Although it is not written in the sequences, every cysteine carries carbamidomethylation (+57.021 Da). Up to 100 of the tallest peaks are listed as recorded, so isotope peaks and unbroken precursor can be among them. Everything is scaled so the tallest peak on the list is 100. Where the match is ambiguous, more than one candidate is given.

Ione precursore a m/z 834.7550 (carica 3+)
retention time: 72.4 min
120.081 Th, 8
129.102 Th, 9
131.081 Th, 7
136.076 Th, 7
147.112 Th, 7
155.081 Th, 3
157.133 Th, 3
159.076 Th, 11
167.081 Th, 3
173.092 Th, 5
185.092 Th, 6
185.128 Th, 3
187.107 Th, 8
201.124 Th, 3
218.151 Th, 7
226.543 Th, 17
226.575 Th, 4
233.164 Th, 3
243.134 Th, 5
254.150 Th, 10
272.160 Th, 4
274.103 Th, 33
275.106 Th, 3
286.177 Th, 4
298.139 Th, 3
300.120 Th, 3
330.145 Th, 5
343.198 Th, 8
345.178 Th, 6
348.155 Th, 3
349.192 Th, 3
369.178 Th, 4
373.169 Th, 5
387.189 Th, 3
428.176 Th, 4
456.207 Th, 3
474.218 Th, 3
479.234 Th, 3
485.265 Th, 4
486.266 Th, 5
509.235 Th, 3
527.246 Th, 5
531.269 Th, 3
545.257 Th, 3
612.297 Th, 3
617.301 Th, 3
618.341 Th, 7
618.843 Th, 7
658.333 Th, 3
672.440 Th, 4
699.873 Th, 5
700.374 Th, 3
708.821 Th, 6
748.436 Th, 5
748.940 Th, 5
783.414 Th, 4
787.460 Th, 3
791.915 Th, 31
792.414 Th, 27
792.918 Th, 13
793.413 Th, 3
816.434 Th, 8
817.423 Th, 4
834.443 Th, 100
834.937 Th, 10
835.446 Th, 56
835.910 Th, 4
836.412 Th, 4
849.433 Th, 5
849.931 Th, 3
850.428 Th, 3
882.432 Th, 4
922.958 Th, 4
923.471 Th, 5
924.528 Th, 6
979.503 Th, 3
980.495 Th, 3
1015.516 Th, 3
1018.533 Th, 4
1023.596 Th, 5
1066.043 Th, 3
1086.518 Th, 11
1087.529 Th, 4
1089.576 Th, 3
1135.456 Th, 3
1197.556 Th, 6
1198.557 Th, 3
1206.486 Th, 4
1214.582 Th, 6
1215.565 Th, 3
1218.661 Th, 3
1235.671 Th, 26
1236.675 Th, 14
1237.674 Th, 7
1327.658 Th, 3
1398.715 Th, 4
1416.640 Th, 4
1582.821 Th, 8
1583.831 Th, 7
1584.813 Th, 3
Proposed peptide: SADVTALFDPSYPDVHDKLNVAK
Certainty: confident
PTMs: none; Chemical formula: C112H172N28O37; Calculated monoisotopic mass: 2501.2438 Da; Matched intensity: 52%; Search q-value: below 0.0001; Protein's organism: Fervidobacterium pennivorans; Neutral mass: 2501.243 Da; Specificity: one end was not made by the enzyme; Order not shown by the fragments: S1-A2, P10-S11, P13-D14, K18-V21
Labelled peaks:
ion	m/z
b3	274.103
y14^2	791.915
y14^2 M+1	792.414
y11	1235.671
y11 M+1	1236.675
y14^2 M+2	792.918
b11-H2O	1086.518
b2	159.076
int(VTA-H2O)	254.150
y1-H2O	129.102
y14	1582.821
imm. F	120.081
a2	131.081
y11^2	618.341
imm. Y	136.076
y11 M+2	1237.674
y14 M+1	1583.831
y2	218.151
y11^2 M+1	618.843
y1	147.112
y8	924.528
int(PS)	185.092
a4	345.178
int(TA)	173.092
y15^2	849.433
y9	1023.596
b6-H2O	527.246
int(PSY-H2O)	330.145
y12^2	699.873
b4	373.169
b11-H2O M+1	1087.529
int(TAL)	286.177
int(VTA)	272.160
y16^2	922.958
y6	672.440
int(AL-CO)	157.133
y14^2 M+3	793.413
int(ADVT)	387.189
y12^2 M+1	700.374
y2-NH3	201.124
int(DPS)	300.120
b5	474.218
int(PSY)	348.155
y15^2 M+2	850.428
b3 M+1	275.106
b5-H2O	456.207
int(AL)	185.128
b6	545.257
b7	658.333
y15^2 M+1	849.931
y7	787.460
y11-NH3	1218.661
int(TA-H2O)	155.081
y17^2	979.503
int(PS-H2O)	167.081

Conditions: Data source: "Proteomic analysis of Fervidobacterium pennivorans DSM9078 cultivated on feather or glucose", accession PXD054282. The specimen is from Fervidobacterium pennivorans DSM 9078. Sample conditions: strain: DSM 9078; genome: CP003260. enzyme=trypsin. Spectra were acquired on Orbitrap Exploris 480.